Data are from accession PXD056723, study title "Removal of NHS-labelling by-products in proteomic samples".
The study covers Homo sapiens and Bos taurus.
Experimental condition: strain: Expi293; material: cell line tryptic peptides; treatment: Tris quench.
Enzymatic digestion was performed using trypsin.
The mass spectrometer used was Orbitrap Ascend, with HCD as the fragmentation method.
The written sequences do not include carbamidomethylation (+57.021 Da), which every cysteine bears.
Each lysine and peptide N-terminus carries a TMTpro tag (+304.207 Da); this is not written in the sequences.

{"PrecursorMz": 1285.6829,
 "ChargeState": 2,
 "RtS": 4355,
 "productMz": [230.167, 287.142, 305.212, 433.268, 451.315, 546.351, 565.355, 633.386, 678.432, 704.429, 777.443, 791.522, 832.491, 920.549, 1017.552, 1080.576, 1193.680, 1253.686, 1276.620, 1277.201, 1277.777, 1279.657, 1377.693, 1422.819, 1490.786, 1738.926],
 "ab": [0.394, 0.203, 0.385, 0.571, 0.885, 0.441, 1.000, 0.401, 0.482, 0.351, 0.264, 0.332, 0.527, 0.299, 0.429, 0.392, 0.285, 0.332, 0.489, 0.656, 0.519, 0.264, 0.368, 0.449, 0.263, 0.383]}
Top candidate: QLSAQGQMTQLCELINK
Confidence: 0.99
Formula: C97[13C]14H190N26[15N]4O34S2 | Calculated monoisotopic mass: 2569.3853 Da | Precursor mass error: -13.3 ppm | Cleavages seen: 13 of 16 | Precursor neutral mass: 2569.351 Da | Residues the ladder does not order: G6-Q7, M8-Q10
Assignments:
305.212  tag ion
433.268  b(1)
451.315  y(1)
546.351  b(2)
565.355  y(2)
633.386  b(3)
678.432  y(3)
704.429  b(4)
791.522  y(4)
832.491  b(5)
920.549  y(5)
1017.552  b(7)
1080.576  y(6)
1193.680  y(7)
1277.201  prec-17^2+
1377.693  b(10)
1490.786  b(11)
1738.926  y(12)